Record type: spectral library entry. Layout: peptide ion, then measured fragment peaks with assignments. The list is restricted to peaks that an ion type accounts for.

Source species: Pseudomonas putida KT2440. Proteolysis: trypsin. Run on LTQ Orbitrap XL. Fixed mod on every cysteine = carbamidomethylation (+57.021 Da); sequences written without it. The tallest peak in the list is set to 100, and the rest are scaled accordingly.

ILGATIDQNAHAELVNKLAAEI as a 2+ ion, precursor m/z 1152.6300
* 284.20 [9] (b3)
* 438.27 [18] (b5-H2O)
* 758.44 [33] (y7)
* 943.01 [19] (b18-NH3++)
* 951.52 [75] (b18++)
* 987.04 [81] (b19++)
* 1022.56 [31] (b20++)
* 1039.55 [30] (y20++)
* 1087.08 [46] (b21++)
* 1134.58 [19] (b11)
* 1143.62 [9] (precursor-H2O++)
* 1144.12 [37] (precursor-NH3++)
* 1205.62 [18] (b12)
* 1307.74 [18] (y12)
* 1334.66 [51] (b13)
* 1447.75 [56] (b14)
* 1546.81 [100] (b15)
* 1660.85 [33] (b16)
* 1735.88 [22] (y16)
Reliability: 0.99